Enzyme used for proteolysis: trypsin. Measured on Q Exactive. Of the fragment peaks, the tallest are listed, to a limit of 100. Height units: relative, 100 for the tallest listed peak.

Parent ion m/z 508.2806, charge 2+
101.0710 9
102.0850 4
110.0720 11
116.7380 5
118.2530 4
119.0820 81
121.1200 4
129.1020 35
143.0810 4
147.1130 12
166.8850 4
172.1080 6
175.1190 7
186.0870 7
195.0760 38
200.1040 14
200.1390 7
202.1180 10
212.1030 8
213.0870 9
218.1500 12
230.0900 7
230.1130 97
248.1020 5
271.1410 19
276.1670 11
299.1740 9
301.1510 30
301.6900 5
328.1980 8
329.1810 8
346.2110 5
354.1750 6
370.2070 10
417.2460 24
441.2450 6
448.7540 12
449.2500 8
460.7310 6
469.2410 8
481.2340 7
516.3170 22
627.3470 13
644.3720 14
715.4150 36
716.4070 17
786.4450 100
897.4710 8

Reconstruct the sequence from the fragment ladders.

With m/z 508.2806 and charge 2+, the precursor has a neutral mass of 1014.547 Da.

y ions: C-terminus first, starting mass water plus a proton (19.018):
y1 147.1130: +128.0952 = K
y2 218.1500: +71.0370 = A
y3 346.2110: +128.0610 = Q
y4 417.2460: +71.0350 = A
y5 516.3170: +99.0710 = V
y6 644.3720: +128.0550 = Q
y7 715.4150: +71.0430 = A
y8 786.4450: +71.0300 = A
Gap from the last y ion to MH+: 229.11 = possibly Q + T (order not shown)

The b series is read from the N-terminus and starts from a proton (1.007):
b2 230.1130: +229.1057 = possibly Q + T (order not shown)
b3 301.1510: +71.0380 = A

These steps get as far as {229.1057}AAQVAQAK, leaving the gaps open.

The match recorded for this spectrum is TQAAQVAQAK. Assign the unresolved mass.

The gap of 229.1057 is TQ, calculated 229.106.
The peptide's calculated mass is 1014.546 Da.

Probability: 99%
Peak annotations:
786.4450	y8
230.1130	b2
715.4150	y7
129.1020	y1-H2O
301.1510	b3
417.2460	y4
516.3170	y5
271.1410	int(QAA)
200.1040	int(QA)
644.3720	y6
627.3470	y6-NH3
218.1500	y2
147.1130	y1
202.1180	a2
370.2070	int(AAQV)
101.0710	imm(Q)
299.1740	int(AQV)
213.0870	b2-NH3
212.1030	b2-H2O
328.1980	y3-H2O
897.4710	y9-NH3
449.2500	y9-NH3²⁺
329.1810	y3-NH3
200.1390	y2-H2O
172.1080	int(QA-CO)
354.1750	b4-H2O
346.2110	y3
143.0810	int(AA)